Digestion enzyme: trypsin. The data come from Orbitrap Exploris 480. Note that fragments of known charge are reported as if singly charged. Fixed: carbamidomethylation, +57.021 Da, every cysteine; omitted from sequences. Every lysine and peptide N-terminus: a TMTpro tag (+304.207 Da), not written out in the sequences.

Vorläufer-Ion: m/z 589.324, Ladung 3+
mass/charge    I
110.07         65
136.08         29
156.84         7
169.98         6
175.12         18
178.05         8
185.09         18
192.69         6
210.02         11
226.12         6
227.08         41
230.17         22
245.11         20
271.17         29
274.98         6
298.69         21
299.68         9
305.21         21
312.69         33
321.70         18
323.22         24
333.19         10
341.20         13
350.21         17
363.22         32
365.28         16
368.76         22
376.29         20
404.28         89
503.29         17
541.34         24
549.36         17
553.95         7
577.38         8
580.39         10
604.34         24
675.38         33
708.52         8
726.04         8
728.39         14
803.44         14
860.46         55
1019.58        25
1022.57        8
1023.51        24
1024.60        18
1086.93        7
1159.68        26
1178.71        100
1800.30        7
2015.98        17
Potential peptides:
  VHTTYGQATAVTGR 99%
Mods: only the fixed ones; Elemental formula: C70[13C]7H125N21[15N]2O24; Calculated monoisotopic mass: 1764.9443 Da; Explained intensity: 50%; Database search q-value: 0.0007; Observed mass: 1764.950 Da; Order not fixed by the main ion series: A10-V11, T12-G13
Fragment matches: 110.07 [imm H], 136.08 [imm Y], 175.12 [y1], 271.17 [b2++], 305.21 [intact tag], 312.69 [b3-H2O++], 321.70 [b3++], 333.19 [y3], 363.22 [b4-H2O++], 376.29 [a1], 404.28 [b1], 503.29 [y5], 541.34 [b2], 604.34 [y6], 675.38 [y7], 803.44 [y8], 860.46 [y9], 1023.51 [y10]